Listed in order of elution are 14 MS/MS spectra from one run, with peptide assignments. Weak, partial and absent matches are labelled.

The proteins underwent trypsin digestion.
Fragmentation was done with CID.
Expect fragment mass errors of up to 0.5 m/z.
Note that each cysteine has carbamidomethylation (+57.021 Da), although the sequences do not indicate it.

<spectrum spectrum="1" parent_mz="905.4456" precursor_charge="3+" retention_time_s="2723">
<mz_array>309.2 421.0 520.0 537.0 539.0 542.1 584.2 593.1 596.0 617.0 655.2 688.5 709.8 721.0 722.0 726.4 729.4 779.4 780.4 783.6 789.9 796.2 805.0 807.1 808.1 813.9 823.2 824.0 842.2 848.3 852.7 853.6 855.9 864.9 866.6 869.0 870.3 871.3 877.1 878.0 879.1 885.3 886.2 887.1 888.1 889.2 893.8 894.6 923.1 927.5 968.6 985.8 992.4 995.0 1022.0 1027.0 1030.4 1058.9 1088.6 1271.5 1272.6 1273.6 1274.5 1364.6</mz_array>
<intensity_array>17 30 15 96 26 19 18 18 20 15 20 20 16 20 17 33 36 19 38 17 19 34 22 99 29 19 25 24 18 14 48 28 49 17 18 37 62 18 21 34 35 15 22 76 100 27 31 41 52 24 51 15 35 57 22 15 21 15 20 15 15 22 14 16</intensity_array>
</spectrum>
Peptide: ALAAQEAAGSGPPTQGTTINVADSSGNTK
Reliability: 90%
Modified residues: none | Bond coverage: 9 of 28
Fragment ions: [(593.1, "y6"), (779.4, "y8"), (992.4, "y10"), (1364.6, "y14"), (894.6, "y18^2"), (923.1, "y19^2"), (995.0, "y21^2"), (1030.4, "y22^2"), (584.2, "b6"), (655.2, "b7"), (726.4, "b8"), (870.3, "b10"), (927.5, "b11"), (968.6, "b21^2"), (309.2, "b4-H2O"), (871.3, "b10 M+1")]

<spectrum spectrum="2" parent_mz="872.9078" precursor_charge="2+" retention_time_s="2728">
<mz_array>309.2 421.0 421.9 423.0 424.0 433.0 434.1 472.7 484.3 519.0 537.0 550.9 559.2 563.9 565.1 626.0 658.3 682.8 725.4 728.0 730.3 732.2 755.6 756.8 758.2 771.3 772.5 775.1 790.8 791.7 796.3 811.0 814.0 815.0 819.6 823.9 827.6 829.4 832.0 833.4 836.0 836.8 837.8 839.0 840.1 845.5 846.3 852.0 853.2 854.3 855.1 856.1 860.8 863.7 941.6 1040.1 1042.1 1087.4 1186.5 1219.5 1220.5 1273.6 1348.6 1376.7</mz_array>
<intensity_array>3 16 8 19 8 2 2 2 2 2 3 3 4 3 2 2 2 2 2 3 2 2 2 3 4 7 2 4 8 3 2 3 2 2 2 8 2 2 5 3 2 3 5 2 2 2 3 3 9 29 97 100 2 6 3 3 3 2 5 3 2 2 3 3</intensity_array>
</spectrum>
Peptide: SDGHEDYGLLVSEPAR
Reliability: 90%
Modified residues: none | Bond coverage: 7 of 15
Fragment ions: [(559.2, "y5"), (771.3, "y7"), (941.6, "y9"), (1219.5, "y11"), (1348.6, "y12"), (829.4, "y15^2"), (1186.5, "b11"), (1273.6, "b12"), (1220.5, "y11 M+1")]

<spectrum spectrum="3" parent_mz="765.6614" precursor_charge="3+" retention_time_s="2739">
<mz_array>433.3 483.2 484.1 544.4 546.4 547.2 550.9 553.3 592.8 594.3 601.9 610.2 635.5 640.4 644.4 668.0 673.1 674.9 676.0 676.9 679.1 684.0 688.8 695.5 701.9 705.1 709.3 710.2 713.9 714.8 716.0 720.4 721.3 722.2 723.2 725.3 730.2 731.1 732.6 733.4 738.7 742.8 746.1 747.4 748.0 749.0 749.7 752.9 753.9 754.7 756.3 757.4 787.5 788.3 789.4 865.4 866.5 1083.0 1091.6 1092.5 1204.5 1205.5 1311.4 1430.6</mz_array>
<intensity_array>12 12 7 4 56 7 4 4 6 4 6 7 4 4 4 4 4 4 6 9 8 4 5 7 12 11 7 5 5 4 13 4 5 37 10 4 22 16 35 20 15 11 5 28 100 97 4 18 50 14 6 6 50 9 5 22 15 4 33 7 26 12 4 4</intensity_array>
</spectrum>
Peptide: QDGEYEPQEQPEPDTDYVR
Reliability: 90%
Modified residues: none | Bond coverage: 5 of 18
Fragment ions: [(865.4, "y7"), (433.3, "y7^2"), (1091.6, "y9"), (546.4, "y9^2"), (674.9, "y11^2"), (738.7, "y12^2"), (787.5, "y13^2"), (722.2, "b6"), (1204.5, "b10"), (1430.6, "b12"), (716.0, "b12^2"), (705.1, "b6-NH3"), (730.2, "y12-H2O^2 or y12-NH3^2"), (723.2, "b6 M+1"), (866.5, "y7 M+1"), (1092.5, "y9 M+1"), (1205.5, "b10 M+1")]

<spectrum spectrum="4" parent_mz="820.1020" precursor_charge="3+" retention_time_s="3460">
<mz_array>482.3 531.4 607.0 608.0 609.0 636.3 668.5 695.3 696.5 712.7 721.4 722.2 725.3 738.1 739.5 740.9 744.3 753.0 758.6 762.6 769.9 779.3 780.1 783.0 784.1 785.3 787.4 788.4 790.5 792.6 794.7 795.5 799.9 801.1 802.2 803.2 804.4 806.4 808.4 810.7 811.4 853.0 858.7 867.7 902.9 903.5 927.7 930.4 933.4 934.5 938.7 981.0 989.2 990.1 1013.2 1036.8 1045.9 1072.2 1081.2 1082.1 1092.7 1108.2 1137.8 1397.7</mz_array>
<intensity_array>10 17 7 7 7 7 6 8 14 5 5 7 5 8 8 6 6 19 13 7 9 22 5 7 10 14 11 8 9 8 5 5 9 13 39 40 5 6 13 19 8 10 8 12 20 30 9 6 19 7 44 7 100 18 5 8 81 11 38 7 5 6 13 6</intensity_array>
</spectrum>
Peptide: SPLALTAAQQSSLEKPDAAALGYR
Reliability: 99%
Modified residues: none | Bond coverage: 11 of 23
Fragment ions: [(721.4, "y7"), (933.4, "y9"), (531.4, "y10^2"), (739.5, "y14^2"), (867.7, "y16^2"), (902.9, "y17^2"), (938.7, "y18^2"), (989.2, "y19^2"), (1045.9, "y20^2"), (1081.2, "y21^2"), (1137.8, "y22^2"), (482.3, "b5"), (725.3, "b8"), (1397.7, "b14"), (1072.2, "y21-H2O^2"), (636.3, "b7-H2O"), (803.2, "y15^2 or b16-H2O^2"), (934.5, "y9 M+1")]

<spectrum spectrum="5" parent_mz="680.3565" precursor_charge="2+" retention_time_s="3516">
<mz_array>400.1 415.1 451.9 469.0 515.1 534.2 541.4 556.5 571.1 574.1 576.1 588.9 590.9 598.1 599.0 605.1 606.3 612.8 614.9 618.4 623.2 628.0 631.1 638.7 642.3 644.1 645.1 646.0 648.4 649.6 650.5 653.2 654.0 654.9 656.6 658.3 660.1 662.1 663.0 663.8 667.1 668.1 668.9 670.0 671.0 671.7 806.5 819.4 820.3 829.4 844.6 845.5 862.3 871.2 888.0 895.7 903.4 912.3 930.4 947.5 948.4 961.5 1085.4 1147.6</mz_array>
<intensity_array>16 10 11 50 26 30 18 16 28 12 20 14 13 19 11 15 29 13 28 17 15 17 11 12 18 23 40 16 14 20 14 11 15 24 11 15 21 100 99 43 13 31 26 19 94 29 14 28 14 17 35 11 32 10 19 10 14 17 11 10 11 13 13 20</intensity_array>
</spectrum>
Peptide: MPALQGLDYPVR
Reliability: 98%
Modified residues: none | Bond coverage: 4 of 11
Fragment ions: [(534.2, "y4"), (819.4, "y7"), (947.5, "y8"), (614.9, "y11^2"), (541.4, "b5"), (671.0, "precursor-H2O^2"), (820.3, "y7 M+1")]

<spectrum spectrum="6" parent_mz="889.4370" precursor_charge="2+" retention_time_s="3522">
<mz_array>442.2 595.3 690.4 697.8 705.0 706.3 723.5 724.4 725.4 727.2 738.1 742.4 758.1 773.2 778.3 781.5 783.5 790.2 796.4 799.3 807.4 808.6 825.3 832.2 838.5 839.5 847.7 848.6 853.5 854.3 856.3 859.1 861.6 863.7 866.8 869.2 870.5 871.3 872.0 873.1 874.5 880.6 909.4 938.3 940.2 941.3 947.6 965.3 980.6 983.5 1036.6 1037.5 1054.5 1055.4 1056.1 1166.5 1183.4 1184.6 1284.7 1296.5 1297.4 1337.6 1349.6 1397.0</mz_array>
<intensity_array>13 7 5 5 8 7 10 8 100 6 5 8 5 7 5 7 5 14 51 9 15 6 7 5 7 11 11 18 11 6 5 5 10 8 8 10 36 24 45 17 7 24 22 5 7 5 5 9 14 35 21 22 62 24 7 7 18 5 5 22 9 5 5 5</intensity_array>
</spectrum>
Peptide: VVLAVLQDDSDETSMR
Reliability: 99%
Modified residues: none | Bond coverage: 6 of 15
Fragment ions: [(825.3, "y7"), (940.2, "y8"), (1183.4, "y10"), (1296.5, "y11"), (595.3, "b6"), (723.5, "b7"), (838.5, "b8"), (1284.7, "b12"), (807.4, "y7-H2O"), (1166.5, "y10-NH3"), (706.3, "b7-NH3"), (880.6, "precursor-H2O^2"), (808.6, "y7-H2O M+1"), (941.3, "y8 M+1"), (1184.6, "y10 M+1"), (1297.4, "y11 M+1")]

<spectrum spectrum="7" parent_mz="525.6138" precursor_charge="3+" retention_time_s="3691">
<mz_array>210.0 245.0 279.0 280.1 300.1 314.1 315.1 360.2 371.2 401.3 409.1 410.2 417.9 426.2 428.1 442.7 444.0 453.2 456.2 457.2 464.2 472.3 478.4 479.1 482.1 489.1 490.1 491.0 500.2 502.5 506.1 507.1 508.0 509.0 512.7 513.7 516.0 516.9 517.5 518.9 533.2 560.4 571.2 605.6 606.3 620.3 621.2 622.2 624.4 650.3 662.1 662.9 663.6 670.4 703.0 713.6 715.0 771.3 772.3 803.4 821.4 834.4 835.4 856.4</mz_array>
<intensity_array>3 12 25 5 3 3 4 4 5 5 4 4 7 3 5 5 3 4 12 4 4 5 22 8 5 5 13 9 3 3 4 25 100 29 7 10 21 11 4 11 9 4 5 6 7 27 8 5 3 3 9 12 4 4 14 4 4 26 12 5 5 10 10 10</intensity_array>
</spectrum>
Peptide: AVDGITLADVSSVAEK
Reliability: 90%
Modified residues: none | Bond coverage: 8 of 15
Fragment ions: [(533.2, "y5"), (620.3, "y6"), (834.4, "y8"), (453.2, "y9^2"), (560.4, "y11^2"), (703.0, "y14^2"), (456.2, "b5"), (670.4, "b7"), (371.2, "b8^2"), (856.4, "b9"), (478.4, "b10^2"), (650.3, "b14^2"), (457.2, "b5 M+1"), (621.2, "y6 M+1")]

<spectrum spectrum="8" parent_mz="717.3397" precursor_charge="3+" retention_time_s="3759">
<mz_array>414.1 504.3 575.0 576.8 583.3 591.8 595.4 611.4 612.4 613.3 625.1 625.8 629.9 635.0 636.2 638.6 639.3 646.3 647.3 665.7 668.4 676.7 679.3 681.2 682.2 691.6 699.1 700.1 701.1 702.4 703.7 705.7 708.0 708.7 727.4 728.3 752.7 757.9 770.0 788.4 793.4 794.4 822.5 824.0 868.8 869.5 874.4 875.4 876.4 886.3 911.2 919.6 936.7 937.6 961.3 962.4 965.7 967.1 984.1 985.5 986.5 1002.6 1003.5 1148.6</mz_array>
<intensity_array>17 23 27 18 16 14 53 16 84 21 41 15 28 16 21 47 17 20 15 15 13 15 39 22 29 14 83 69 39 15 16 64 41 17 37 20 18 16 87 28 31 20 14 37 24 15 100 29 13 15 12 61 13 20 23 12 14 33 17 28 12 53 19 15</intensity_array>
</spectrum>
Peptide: ANCIDSTQAPEAVFAAEVEK
Reliability: 90%
Modified residues: only the fixed ones | Bond coverage: 7 of 19
Fragment ions: [(504.3, "y4"), (646.3, "y6"), (793.4, "y7"), (595.4, "y11^2"), (961.3, "b9"), (629.9, "b12^2"), (679.3, "b13^2"), (788.4, "b15^2"), (824.0, "b16^2"), (1002.6, "b19^2"), (794.4, "y7 M+1"), (962.4, "b9 M+1")]

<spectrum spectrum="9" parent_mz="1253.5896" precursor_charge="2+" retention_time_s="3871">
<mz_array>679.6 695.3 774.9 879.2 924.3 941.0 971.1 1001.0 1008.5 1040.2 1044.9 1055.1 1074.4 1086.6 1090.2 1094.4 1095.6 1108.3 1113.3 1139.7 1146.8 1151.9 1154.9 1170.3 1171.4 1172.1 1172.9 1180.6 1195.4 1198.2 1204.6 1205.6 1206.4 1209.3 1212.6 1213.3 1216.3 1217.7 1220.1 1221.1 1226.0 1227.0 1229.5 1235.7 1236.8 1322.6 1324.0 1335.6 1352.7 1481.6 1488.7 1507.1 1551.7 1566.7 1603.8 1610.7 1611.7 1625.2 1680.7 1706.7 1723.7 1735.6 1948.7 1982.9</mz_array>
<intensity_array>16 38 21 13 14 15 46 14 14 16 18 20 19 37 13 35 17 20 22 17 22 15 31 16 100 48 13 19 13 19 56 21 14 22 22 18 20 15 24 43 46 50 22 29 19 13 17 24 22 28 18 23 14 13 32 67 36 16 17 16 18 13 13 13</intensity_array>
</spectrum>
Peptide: NGYGDYLIEEEEGLNDHNVVVK
Reliability: 90%
Modified residues: none | Bond coverage: 9 of 21
Fragment ions: [(695.3, "y6"), (1094.4, "y10"), (1352.7, "y12"), (1481.6, "y13"), (1610.7, "y14"), (1723.7, "y15"), (1086.6, "y19^2"), (1948.7, "b17"), (1180.6, "b21^2"), (1335.6, "y12-NH3"), (1706.7, "y15-NH3"), (1982.9, "y17-NH3"), (1008.5, "b9-NH3"), (1611.7, "y14 M+1")]

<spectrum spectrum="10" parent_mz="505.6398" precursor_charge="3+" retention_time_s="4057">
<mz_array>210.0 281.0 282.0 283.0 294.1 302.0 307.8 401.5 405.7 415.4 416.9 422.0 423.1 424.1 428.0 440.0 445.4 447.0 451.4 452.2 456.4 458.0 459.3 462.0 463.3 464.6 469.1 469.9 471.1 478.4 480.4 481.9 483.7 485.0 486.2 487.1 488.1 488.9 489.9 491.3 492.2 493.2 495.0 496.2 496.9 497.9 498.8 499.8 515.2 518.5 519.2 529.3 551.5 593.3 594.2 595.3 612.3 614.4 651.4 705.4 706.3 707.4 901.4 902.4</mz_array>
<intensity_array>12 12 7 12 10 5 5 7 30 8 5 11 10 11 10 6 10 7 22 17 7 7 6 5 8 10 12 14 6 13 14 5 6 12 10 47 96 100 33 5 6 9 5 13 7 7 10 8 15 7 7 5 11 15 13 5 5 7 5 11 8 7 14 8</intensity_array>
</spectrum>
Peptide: APPTIPGAPVVGGLLR
Reliability: 90%
Modified residues: none | Bond coverage: 6 of 15
Fragment ions: [(515.2, "y5"), (405.7, "y8^2"), (469.9, "y10^2"), (518.5, "y11^2"), (705.4, "b8"), (901.4, "b10"), (451.4, "b10^2"), (529.3, "b12^2"), (902.4, "b10 M+1")]

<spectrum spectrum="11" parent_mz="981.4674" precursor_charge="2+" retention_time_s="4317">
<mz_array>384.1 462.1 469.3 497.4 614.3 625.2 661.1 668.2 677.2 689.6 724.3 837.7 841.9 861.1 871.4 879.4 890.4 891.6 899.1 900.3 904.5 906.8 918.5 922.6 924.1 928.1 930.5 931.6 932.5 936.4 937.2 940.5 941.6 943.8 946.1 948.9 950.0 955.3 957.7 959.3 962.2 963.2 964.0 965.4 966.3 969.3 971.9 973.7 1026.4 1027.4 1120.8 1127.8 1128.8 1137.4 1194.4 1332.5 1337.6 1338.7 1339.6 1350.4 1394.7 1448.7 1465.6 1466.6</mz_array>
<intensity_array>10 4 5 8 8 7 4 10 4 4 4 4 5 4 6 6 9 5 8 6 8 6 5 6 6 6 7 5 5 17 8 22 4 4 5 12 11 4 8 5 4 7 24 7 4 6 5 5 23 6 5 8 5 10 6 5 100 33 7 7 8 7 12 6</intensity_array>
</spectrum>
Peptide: GYYIQPTIFSDVQDGMK
Reliability: 90%
Modified residues: none | Bond coverage: 7 of 16
Fragment ions: [(677.2, "y6"), (879.4, "y8"), (1026.4, "y9"), (1337.6, "y12"), (1465.6, "y13"), (871.4, "y15^2"), (384.1, "b3"), (497.4, "b4"), (625.2, "b5"), (936.4, "b8"), (1448.7, "y13-NH3"), (918.5, "b8-H2O"), (469.3, "a4"), (937.2, "b8 M+1"), (1027.4, "y9 M+1"), (1338.7, "y12 M+1"), (1466.6, "y13 M+1")]

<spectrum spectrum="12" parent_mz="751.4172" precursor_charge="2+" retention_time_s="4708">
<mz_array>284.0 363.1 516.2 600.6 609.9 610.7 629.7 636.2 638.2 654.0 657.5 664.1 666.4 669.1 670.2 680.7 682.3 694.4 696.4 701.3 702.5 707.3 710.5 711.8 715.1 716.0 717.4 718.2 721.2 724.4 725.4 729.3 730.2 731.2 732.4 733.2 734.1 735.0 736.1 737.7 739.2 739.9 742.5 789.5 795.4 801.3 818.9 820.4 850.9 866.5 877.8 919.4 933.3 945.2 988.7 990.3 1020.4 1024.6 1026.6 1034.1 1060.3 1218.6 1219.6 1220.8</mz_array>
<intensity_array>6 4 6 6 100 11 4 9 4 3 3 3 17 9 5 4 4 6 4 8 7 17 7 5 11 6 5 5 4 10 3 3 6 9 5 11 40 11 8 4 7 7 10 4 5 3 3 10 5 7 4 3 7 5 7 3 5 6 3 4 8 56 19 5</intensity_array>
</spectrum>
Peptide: GLIPSTILACLESK
Reliability: 99%
Modified residues: only the fixed ones | Bond coverage: 7 of 13
Fragment ions: [(636.2, "y5"), (707.3, "y6"), (820.4, "y7"), (933.3, "y8"), (1218.6, "y11"), (609.9, "y11^2"), (666.4, "y12^2"), (284.0, "b3"), (682.3, "b7"), (795.4, "b8"), (866.5, "b9"), (1026.6, "b10"), (742.5, "precursor-H2O^2"), (1219.6, "y11 M+1")]

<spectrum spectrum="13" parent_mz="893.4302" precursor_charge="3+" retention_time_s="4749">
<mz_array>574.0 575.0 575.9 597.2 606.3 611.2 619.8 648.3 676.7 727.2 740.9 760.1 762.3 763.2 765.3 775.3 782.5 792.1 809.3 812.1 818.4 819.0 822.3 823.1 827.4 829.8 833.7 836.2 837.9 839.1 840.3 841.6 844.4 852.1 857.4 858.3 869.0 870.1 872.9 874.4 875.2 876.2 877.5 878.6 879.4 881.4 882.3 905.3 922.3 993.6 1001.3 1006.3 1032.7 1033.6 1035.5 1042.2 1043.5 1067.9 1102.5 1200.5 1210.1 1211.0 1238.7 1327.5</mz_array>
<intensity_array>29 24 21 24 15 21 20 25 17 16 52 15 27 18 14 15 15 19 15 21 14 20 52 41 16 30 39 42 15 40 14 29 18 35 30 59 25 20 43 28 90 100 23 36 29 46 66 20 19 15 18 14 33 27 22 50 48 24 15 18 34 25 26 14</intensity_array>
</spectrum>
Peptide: SPVLEAPAYNPVIEYLCNNGNTDK
Reliability: 90%
Modified residues: only the fixed ones | Bond coverage: 11 of 23
Fragment ions: [(648.3, "y6"), (762.3, "y7"), (922.3, "y8"), (1035.5, "y9"), (1327.5, "y11"), (819.0, "y14^2"), (876.2, "y15^2"), (597.2, "b6"), (765.3, "b8"), (1238.7, "b12"), (619.8, "b12^2"), (740.9, "b14^2"), (822.3, "b15^2"), (905.3, "y8-NH3")]

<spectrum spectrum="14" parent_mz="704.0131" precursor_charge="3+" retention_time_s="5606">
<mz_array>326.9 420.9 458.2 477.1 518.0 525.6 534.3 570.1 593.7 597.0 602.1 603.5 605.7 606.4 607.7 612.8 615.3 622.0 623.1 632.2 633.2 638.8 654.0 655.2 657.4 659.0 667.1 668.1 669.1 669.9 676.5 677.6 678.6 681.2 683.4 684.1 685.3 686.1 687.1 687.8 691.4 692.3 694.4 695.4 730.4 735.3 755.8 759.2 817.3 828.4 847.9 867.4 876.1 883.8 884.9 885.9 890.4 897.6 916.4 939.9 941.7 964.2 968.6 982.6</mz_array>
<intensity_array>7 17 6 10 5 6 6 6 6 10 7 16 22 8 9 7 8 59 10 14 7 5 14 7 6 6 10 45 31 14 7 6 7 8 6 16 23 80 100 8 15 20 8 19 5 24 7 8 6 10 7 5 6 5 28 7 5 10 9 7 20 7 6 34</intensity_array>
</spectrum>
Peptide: DLILSVMSAM[Oxidation]GEEQICAVK
Reliability: 75%
Runners-up: DLILSVM[Oxidation]SAMGEEQICAVK (prob. 15%)
These differ only in where the modification sits.
Fragment ions, assuming the first: [(477.1, "y4"), (669.9, "y12^2"), (735.3, "y13^2"), (828.4, "y15^2"), (884.9, "y16^2"), (941.7, "y17^2"), (632.2, "b12^2"), (897.6, "b16^2"), (982.6, "b18^2")]